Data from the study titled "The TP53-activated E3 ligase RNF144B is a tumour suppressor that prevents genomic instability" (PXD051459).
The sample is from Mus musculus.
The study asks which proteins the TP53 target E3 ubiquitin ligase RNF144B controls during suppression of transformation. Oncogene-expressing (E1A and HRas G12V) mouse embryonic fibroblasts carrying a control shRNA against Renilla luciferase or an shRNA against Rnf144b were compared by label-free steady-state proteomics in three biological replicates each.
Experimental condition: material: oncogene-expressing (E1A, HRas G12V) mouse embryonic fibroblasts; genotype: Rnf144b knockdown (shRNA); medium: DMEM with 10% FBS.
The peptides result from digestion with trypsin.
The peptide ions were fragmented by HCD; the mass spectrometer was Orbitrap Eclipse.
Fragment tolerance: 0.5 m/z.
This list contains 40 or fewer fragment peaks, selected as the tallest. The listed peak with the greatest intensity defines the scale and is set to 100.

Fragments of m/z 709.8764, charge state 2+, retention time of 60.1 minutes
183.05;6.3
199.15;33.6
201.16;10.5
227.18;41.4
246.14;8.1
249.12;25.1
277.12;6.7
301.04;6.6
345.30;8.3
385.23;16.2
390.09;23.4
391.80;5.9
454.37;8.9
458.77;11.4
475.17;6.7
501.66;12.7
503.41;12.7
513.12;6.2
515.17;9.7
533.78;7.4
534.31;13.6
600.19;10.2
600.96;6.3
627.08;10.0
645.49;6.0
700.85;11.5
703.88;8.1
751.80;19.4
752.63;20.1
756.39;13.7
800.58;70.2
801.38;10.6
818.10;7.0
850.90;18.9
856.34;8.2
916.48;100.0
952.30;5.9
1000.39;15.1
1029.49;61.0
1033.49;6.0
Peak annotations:
199.15 a2
227.18 b2
385.23 y3
390.09 b3
458.77 y7++
475.17 a4
503.41 b4
515.17 y8++
700.85 parent-H2O++
756.39 y6
916.48 y7
1029.49 y8
Best match: ILYIC(cam)ENQPLR (99%)
PTMs: carbamidomethylation on C5 | Precursor error: -0.4 ppm | Measured neutral mass: 1417.738 Da